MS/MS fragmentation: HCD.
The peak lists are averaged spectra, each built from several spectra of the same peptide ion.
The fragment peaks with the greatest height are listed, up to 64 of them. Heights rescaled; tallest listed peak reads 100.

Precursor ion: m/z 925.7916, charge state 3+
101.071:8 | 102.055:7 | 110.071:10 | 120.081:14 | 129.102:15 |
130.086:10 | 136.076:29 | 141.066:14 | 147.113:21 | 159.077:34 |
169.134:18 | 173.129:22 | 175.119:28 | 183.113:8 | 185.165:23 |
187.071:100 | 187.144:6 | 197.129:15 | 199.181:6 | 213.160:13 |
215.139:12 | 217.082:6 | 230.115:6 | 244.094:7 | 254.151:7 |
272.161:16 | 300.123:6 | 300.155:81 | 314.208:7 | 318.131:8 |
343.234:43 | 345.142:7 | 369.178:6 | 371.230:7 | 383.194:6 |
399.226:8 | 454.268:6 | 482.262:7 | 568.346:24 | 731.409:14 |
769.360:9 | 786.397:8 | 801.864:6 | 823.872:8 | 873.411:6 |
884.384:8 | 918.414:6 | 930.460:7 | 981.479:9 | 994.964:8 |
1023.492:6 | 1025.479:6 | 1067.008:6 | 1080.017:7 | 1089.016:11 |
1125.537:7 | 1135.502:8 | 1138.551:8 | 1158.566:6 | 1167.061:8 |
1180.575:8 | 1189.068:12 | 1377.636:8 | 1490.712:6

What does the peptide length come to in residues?
Number of residues: 24.

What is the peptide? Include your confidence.
GELVTVSETLQQILENHDYPQPVK with a potassium ion in place of a proton (+37.956 Da); the site is not settled
Assignment confidence: 0.99
Also possible: none

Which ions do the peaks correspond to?
- imm Q, 101.071
- imm E, 102.055
- imm H, 110.071
- y1-H2O, 129.102
- y1-NH3, 130.086
- imm Y, 136.076
- y1, 147.113
- a2, 159.077
- internal-PV-CO, 169.134
- internal-LV-CO, 185.165
- b2, 187.071
- internal-TL-CO, 187.144
- internal-PV, 197.129
- internal-LV, 213.160
- internal-TL, 215.139
- internal-SE, 217.082
- internal-EN, 244.094
- a3, 272.161
- internal-SET-H2O, 300.123
- b3, 300.155
- internal-LVT, 314.208
- internal-SET, 318.131
- y3, 343.234
- a4, 371.230
- b4, 399.226
- y4-NH3, 454.268
- b5-H2O, 482.262
- y5, 568.346
- y6, 731.409
- y7, 884.384
- y15^2, 930.460
- y18-H2O^2, 1080.017
- y18^2, 1089.016
- y9, 1135.502
- y19^2, 1138.551
- y20^2, 1189.068
- y12, 1490.712

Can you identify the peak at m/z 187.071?
The ion b2 accounts for m/z 187.071: the first 2 residues (GE), charge 1+.

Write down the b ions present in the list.
b2, b3 and b4.